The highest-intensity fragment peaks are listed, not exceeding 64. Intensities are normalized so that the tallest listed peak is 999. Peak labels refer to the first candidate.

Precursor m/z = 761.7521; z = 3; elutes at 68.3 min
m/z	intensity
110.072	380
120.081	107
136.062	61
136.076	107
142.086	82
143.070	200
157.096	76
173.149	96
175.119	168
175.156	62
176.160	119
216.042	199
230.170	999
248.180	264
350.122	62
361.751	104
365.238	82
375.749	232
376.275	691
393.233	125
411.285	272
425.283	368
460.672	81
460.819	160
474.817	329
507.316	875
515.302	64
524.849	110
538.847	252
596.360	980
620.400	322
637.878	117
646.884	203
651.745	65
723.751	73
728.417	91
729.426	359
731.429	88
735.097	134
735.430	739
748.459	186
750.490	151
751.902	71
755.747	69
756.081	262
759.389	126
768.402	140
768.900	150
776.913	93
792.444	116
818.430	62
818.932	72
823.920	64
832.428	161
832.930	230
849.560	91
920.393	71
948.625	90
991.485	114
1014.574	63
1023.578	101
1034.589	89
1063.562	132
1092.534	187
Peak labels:
376.275	y1 +K[TMT6plex]
507.316	y2 +M
620.400	y3 +I
748.459	y4 +Q
991.485	y5 +Y[Phospho]
1092.534	y6 +T
393.233	b1 +[TMT6plex]-Y
750.490	b2 +K[TMT6plex]
375.749	b2^2+
849.560	b3 +V
425.283	b3^2+
948.625	b4 +V
474.817	b4^2+
538.847	b5^2+ +Q
596.360	b6^2+ +D
646.884	b7^2+ +T
768.402	b8^2+ +Y[Phospho]
832.428	b9^2+ +Q
731.429	y4-NH3
637.878	b7-H2O^2+
759.389	b8-H2O^2+
823.920	b9-NH3^2+
365.238	a1
755.747	p-H2O^3+
756.081	p-NH3^3+
136.076	Y immonium
216.042	Y(ph) immonium
230.170	tag ion
768.900	b8^2+ iso1
832.930	b9^2+ iso1
Best hit: [TMT6plex]-YK[TMT6plex]VVQDTY[Phospho]QIMK[TMT6plex], 0.99
Chemical formula: C93[13C]12H171N19[15N]3O29PS
Calculated monoisotopic mass: 2282.2354 Da
Share of listed intensity explained: 62%
Bond coverage: 11 of 11
Protein match: Hepatocyte growth factor-regulated tyrosine kinase substrate (HGS, O14964)

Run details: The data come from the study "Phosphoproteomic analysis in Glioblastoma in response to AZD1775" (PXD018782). The sample material stems from Homo sapiens. Digestion: trypsin. The method of fragmentation was HCD.